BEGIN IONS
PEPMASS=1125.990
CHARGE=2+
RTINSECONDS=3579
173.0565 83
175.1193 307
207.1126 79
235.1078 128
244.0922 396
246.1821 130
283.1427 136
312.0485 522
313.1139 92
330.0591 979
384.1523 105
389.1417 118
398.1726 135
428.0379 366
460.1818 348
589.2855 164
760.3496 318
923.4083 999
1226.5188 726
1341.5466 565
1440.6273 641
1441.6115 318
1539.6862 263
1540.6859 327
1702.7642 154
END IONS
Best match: DGAASFYVVDTSDYGNGGNWR - confident, 99%
Mods: none | Molecular formula: C98H135N27O35 | Theoretical neutral mass: 2249.9614 Da | Intensity explained: 64% | Backbone bonds with an ion: 11 of 20 | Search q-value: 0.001 | Observed mass: 2249.965 Da | Residues whose order the peaks leave open: D1-G2, A4-F6, T11-D13, G15-N16, G17-W20
Peak annotations: 923.4083 (y8), 1226.5188 (y11), 1440.6273 (y13), 1341.5466 (y12), 244.0922 (b3), 1540.6859 (y14 13C), 760.3496 (y7), 175.1193 (y1), 1539.6862 (y14), 589.2855 (y5), 1702.7642 (y15), 398.1726 (SFY internal), 235.1078 (SF internal), 384.1523 (b5-H2O), 173.0565 (b2), 207.1126 (SF-CO internal)

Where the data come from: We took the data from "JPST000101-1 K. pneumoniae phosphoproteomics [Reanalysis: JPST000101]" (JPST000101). The material is from Klebsiella pneumoniae. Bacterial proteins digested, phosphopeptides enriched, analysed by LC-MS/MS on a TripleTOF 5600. Sample conditions: extract: phosphopeptide enrichment. The digest was prepared with trypsin. Analysis was carried out on TripleTOF 5600.